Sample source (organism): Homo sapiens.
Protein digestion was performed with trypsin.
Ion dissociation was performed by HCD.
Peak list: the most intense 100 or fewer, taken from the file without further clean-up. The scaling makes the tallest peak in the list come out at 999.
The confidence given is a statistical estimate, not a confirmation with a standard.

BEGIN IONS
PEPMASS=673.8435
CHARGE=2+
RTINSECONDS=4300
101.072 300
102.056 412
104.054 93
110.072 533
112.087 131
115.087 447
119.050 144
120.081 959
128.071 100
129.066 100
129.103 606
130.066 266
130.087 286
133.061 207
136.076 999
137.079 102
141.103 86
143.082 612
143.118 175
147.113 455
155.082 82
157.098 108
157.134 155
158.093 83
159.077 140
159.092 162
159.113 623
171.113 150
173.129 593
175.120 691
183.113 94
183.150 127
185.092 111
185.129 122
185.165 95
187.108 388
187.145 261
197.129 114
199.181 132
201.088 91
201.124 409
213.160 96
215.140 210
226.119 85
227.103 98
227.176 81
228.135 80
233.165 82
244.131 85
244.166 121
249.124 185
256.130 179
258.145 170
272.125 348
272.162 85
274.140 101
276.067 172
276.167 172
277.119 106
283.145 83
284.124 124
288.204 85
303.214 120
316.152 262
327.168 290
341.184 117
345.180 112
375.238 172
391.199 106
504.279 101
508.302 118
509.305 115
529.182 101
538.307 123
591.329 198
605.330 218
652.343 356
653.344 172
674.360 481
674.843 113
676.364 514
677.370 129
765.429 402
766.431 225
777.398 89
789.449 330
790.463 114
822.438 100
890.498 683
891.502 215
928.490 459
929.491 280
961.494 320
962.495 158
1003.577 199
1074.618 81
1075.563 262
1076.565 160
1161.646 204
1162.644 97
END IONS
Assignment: AAEFYINYVTR, 0.99
Chemical formula: C63H91N15O18 | Monoisotopic mass: 1345.6667 Da | Mass error: +4.3 ppm | Matched intensity: 34% | Cleavages seen: 9 of 10 | Taxon: Homo sapiens | Precursor neutral mass: 1345.672 Da | Order not fixed by the main ion series: none
What each peak is: y1 175.120; y2 276.167; y3 375.238; y4 538.307; y5 652.343; y6 765.429; y7 928.490; y8 1075.563; b2 143.082; b3 272.125; y1-NH3 158.093; a2 115.087; a3 244.131; internal-YIN 391.199; imm E 102.056; imm R-NH3 112.087; imm F 120.081; imm Y 136.076; imm Y isotope 137.079; y5 isotope 653.344; y6 isotope 766.431; y7 isotope 929.491; y8 isotope 1076.565